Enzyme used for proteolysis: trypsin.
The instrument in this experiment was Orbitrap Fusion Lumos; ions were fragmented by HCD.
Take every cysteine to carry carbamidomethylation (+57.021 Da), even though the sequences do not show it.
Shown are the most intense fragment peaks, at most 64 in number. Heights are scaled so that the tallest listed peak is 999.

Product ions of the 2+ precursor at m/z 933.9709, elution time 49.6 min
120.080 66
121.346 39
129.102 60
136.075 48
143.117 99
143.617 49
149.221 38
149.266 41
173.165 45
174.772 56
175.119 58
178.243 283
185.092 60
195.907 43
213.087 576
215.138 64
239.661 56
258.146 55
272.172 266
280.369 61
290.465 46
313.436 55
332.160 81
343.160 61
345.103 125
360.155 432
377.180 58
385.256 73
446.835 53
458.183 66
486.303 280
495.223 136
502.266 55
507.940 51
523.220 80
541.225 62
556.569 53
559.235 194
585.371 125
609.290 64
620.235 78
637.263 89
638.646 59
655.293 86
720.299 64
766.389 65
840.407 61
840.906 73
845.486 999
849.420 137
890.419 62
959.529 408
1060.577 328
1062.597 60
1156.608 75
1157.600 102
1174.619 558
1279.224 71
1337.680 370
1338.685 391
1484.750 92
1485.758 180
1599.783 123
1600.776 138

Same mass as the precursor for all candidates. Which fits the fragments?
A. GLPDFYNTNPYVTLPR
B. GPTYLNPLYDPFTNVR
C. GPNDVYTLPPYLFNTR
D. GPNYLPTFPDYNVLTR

Answer A: GLPDFYNTNPYVTLPR.

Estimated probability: 99%
Peak identities:
120.08,F immonium
136.08,Y immonium
143.12,a(2)
175.12,y(1)
185.09,int PD-CO
213.09,int PD
215.14,int TL
272.17,y(2)
360.16,int PDF
385.26,y(3)
486.30,y(4)
523.22,int PDFY
585.37,y(5)
637.26,int PDFYN
840.41,y(14)-NH3²⁺
840.91,y(14)-NH3²⁺ isotope
845.49,y(7)
959.53,y(8)
1060.58,y(9)
1156.61,y(10)-H2O
1157.60,y(10)-NH3
1174.62,y(10)
1337.68,y(11)
1338.69,y(11) isotope
1484.75,y(12)
1599.78,y(13)
1600.78,y(13) isotope